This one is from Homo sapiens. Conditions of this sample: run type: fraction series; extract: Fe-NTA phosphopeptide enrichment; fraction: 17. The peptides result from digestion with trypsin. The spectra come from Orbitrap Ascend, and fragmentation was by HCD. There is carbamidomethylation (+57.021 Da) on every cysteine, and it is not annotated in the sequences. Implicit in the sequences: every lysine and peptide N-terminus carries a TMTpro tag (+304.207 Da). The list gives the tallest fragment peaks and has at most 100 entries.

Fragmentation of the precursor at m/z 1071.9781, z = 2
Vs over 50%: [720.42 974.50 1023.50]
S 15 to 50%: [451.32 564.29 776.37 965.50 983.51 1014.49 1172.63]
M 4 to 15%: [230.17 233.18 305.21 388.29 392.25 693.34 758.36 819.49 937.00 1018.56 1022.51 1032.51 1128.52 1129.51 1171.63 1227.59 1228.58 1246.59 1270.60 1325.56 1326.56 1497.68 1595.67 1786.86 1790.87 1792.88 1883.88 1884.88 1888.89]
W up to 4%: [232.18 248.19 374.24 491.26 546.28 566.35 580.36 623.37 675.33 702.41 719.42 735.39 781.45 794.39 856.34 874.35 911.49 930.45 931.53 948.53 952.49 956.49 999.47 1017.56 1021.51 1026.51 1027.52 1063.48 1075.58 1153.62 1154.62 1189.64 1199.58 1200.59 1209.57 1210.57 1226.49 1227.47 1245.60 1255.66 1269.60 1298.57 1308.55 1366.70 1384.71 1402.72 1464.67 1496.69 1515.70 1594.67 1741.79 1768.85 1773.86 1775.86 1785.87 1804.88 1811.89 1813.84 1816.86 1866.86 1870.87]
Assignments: y1 at 451.32; y2 at 566.35; y3 at 623.37; y4 at 720.42; y5 at 819.49; y6 at 948.53; y9 at 1269.60; b1 at 392.25; b3 at 564.29; b4 at 693.34; b5 at 874.35; y4-H2O at 702.41; y7-H3PO4 at 1017.56; y9-H3PO4 at 1171.63; b3-H2O at 546.28; b4-H2O at 675.33; b5-H3PO4 at 776.37; b5-H2O at 856.34; b7-H3PO4 at 930.45; b9-H3PO4 at 1226.49; b10-H3PO4 at 1325.56; b13-H3PO4 at 1594.67; whole tag at 305.21
Top candidate: SGDET[Phospho]PGS[Phospho]EVPGDK
Probability: 99%
Modified residues: phosphorylation on T5 and phosphorylation on S8
Calculated mass: 2141.9416 Da
Mass error: +0.0 ppm
Bond coverage: 10 of 13
From protein: Heterogeneous nuclear ribonucleoprotein U-like protein 2 (HNRNPUL2, Q1KMD3)
Location: 161-174
Measured neutral mass: 2141.942 Da